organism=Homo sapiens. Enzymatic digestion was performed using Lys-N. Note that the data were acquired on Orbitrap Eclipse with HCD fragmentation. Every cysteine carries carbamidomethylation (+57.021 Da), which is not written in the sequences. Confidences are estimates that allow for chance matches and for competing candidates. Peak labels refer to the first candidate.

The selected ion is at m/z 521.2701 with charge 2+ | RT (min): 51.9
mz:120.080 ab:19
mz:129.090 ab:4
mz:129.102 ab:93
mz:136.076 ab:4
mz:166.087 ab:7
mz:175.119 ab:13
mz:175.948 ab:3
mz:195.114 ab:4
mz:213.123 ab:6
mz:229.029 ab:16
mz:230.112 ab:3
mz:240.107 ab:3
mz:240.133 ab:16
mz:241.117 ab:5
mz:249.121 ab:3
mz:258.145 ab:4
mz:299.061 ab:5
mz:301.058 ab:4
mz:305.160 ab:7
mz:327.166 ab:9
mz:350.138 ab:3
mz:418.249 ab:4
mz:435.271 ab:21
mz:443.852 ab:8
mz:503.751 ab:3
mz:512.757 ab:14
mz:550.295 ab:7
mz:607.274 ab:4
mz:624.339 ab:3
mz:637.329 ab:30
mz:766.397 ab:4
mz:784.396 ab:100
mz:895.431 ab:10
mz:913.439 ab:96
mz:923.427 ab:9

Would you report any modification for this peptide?
Nope.

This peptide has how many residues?
A total of 8 residues.

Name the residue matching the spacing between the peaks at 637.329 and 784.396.
Delta = 147.067; match: phenylalanine (F) (residue mass 147.068).

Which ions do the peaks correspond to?
175.119  y1+ +R
435.271  y3+ +IF
550.295  y4+ +D
637.329  y5+ +S
784.396  y6+ +F
913.439  y7+ +E
258.145  b2+ +KE
607.274  b5+ +FSD
305.160  y2-NH3+
418.249  y3-NH3+
895.431  y7-H2O+
240.133  b2-H2O+
241.117  b2-NH3+
512.757  precursor-NH3++
120.080  immonium F

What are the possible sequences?
KEFSDIFR
How sure: 0.99
Runners-up: none in contention